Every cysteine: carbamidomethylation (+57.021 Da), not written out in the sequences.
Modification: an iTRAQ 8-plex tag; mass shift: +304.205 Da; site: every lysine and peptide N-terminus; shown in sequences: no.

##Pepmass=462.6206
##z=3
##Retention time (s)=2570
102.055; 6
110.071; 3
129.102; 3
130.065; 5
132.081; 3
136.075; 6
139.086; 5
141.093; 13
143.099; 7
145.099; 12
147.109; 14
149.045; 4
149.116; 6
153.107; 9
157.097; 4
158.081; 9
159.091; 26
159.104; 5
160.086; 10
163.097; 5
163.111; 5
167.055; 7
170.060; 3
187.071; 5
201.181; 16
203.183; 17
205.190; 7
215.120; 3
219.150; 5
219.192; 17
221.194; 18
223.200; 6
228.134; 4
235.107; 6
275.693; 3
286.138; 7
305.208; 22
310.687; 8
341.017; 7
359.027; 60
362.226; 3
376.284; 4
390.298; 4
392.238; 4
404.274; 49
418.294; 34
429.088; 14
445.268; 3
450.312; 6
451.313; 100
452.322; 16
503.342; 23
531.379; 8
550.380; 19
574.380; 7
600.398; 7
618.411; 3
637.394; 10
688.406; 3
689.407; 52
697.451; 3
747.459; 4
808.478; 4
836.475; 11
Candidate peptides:
  VVAN(deam)FVK	0.99
Monoisotopic mass: 1384.8540 Da | Mass error: -10.1 ppm | Explained intensity: 39% | From protein: Carboxypeptidase B (C7M84_024973, A0A3R7SYN4) | Residues: 217-223 | Precursor neutral mass: 1384.840 Da | Residues whose order the peaks leave open: none
Peak labels:
451.313	y1
550.380	y2
275.693	y2^2+
697.451	y3
404.274	b1
503.342	b2
574.380	b3
689.407	b4
836.475	b5
376.284	a1
808.478	a5
286.138	int VAN(deam)
305.208	whole tag

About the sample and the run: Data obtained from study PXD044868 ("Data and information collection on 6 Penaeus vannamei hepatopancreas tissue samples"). The sample analysed here came from Penaeus vannamei. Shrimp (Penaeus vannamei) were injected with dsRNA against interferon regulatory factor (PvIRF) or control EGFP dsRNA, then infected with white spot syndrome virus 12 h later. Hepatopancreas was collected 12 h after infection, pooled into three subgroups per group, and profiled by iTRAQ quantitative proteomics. Proteins were subjected to digestion with trypsin. The instrument used was Q Exactive HF.